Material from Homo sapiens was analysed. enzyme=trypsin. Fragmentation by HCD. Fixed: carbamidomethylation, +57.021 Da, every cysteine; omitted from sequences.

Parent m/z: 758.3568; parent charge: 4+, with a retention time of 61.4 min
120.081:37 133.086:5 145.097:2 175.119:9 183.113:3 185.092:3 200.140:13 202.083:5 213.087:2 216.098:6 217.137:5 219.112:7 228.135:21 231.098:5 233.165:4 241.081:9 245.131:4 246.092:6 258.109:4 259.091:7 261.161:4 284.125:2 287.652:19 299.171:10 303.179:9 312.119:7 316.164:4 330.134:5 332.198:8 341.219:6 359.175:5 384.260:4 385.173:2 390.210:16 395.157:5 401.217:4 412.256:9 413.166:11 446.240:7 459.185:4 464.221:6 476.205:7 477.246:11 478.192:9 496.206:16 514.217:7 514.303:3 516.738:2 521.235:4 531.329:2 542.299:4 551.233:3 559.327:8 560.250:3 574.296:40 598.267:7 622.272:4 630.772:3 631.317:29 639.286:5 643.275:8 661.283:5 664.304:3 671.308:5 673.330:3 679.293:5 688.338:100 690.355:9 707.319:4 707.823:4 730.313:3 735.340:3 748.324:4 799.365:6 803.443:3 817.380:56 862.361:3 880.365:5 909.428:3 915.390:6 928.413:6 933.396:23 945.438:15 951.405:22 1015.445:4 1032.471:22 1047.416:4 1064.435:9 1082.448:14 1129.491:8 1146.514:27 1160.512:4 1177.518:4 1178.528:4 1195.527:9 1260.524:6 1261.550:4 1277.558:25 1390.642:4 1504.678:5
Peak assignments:
175.119  y1
303.179  y2
390.210  y3
477.246  y4
574.296  y5
287.652  y5 2+
631.317  y6
316.164  y6 2+
688.338  y7
817.380  y8
945.438  y9
1032.471  y10
516.738  y10 2+
1146.514  y11
1277.558  y12
639.286  y12 2+
1390.642  y13
1504.678  y14
259.091  b2
330.134  b3
679.293  b6
880.365  b8
951.405  b9
1082.448  b10
1195.527  b11
671.308  y7-NH3
799.365  y8-H2O
928.413  y9-NH3
464.221  y9-H2O 2+
1015.445  y10-NH3
1129.491  y11-NH3
1260.524  y12-NH3
630.772  y12-NH3 2+
909.428  y17-H2O 2+
241.081  b2-H2O
312.119  b3-H2O
413.166  b4-H2O
514.217  b5-H2O
661.283  b6-H2O
748.324  b7-H2O
862.361  b8-H2O
933.396  b9-H2O
1064.435  b10-H2O
1177.518  b11-H2O
231.098  a2
185.092  PS internal
200.140  LN-CO internal
202.083  SN internal
216.098  SQ internal
217.137  ML-CO internal
219.112  FA internal
228.135  LN internal
233.165  LF-CO internal
245.131  ML internal
246.092  MN internal
258.109  QE internal
261.161  LF internal
299.171  ALN internal
332.198  LFA internal
341.219  LNI internal
359.175  NIM internal
412.256  ALNI internal
446.240  FALN internal
459.185  NSQE internal
120.081  Imm-F
1178.528  b11-H2O iso1
Best hit: EEATTFSNAMLFALNIMNSQEGGPSSQR, 0.99
Chemical formula: C127H200N36O46S2
Calculated mass: 3029.3859 Da
Intensity explained: 83%
Bonds covered: 21 of 27
From protein: Ena/VASP-like protein (EVL, Q9UI08)
Position in protein: 96-123
Organism: Homo sapiens
Order taken from the database: T4-F6, S7-N8, F12-L14